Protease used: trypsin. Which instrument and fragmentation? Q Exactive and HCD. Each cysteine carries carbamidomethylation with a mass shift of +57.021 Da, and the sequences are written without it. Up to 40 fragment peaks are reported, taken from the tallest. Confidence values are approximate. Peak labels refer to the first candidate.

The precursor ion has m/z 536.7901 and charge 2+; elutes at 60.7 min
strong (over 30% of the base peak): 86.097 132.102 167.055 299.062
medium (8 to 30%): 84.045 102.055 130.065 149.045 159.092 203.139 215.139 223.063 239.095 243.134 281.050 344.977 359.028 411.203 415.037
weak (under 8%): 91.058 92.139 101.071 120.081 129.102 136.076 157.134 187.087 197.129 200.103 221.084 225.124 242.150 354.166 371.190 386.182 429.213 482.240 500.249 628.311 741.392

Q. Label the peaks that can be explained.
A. 84.045 Imm-E-H2O, 86.097 Imm-L/I, 101.071 Imm-Q, 102.055 a1+, 132.102 y1+, 159.092 Imm-W, 200.103 int. AQ, 203.139 y2+, 215.139 a2+, 225.124 b2-H2O+, 242.150 int. QL, 243.134 b2+, 371.190 int. QLE, 386.182 int. WAQ, 411.203 b3-H2O+, 429.213 b3+, 482.240 b4-H2O+, 500.249 b4+, 628.311 b5+, 741.392 b6+

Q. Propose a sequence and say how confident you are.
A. {"ELWAQLEAL": 0.99}

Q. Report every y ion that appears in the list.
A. y1 and y2.

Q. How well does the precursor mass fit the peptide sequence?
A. Error in ppm: +5.2 (calculated m/z 536.7873).

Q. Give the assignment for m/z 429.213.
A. The signal at m/z 429.213 corresponds to b3+, namely the first 3 residues (ELW), charge 1+.

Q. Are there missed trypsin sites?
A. No, none.